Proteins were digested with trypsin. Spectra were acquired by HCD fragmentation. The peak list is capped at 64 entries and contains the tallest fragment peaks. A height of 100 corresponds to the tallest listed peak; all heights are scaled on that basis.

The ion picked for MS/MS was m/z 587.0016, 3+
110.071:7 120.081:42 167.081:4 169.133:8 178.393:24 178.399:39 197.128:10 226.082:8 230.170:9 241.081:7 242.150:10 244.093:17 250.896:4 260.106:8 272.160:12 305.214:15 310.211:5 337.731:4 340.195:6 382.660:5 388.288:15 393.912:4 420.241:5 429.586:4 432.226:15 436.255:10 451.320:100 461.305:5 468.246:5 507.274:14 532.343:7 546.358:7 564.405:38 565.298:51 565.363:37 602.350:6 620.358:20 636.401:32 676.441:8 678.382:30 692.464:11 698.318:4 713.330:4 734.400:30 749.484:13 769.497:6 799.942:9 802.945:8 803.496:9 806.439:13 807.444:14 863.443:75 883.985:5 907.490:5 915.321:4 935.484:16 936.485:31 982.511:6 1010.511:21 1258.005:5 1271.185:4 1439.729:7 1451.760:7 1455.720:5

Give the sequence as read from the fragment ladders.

The 3+ precursor ion, m/z 587.0016, has neutral mass 1757.983 Da.

y series from the C-terminal end, starting value H2O + H+ (19.018):
y1 451.320: +432.302 = K(+304.21)
y2 565.363: +114.043 = N
y3 636.401: +71.038 = A
y4 749.484: +113.083 = L/I
From the final y ion to the full peptide (MH+): 1009.51 = a gap, not read here

The b series goes from the N-terminus, and its starting value is a proton (1.007):
b1 420.241: +419.234 = D with the terminal +304.21
b2 507.274: +87.033 = S
b3 620.358: +113.084 = L/I
b4 734.400: +114.042 = N
b5 863.443: +129.043 = E
b6 1010.511: +147.068 = F

For the matched peptide, [TMTpro]-DSINEFLANK[TMTpro], the calculated mass is 1757.981 Da. The masses do not tell L from I, so that choice is not read from the ladders.

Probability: 99%
Peak identities: 120.08 [imm(F)], 226.08 [internal NE-H2O], 244.09 [internal NE], 305.21 [cleaved tag], 420.24 [b1+], 451.32 [y1+], 507.27 [b2+], 565.36 [y2+], 602.35 [b3-H2O+], 620.36 [b3+], 636.40 [y3+], 734.40 [b4+], 749.48 [y4+], 863.44 [b5+], 982.51 [a6+], 1010.51 [b6+]